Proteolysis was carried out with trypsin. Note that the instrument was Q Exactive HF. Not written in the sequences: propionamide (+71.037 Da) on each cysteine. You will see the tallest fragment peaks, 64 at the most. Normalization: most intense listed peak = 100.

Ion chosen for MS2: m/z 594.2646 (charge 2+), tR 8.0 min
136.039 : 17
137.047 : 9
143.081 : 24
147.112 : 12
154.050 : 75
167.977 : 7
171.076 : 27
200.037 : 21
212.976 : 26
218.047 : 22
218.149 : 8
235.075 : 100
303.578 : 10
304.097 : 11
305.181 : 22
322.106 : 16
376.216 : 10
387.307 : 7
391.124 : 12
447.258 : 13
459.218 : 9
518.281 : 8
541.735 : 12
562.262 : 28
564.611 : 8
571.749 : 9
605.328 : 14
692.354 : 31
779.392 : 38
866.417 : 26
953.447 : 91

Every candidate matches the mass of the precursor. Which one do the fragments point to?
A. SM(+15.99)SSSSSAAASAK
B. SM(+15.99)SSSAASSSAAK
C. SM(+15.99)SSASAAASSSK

Result: A, SM(+15.99)SSSSSAAASAK.

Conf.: secure
Annotation: 147.112 = y1+, 218.149 = y2+, 305.181 = y3+, 376.216 = y4+, 447.258 = y5+, 605.328 = y7+, 692.354 = y8+, 779.392 = y9+, 866.417 = y10+, 953.447 = y11+, 235.075 = b2+, 322.106 = b3+, 541.735 = y12-H2O++, 171.076 = b2-CH4SO+, 304.097 = b3-H2O+, 391.124 = b4-H2O+, 562.262 = p-CH4SO++, 143.081 = internal AA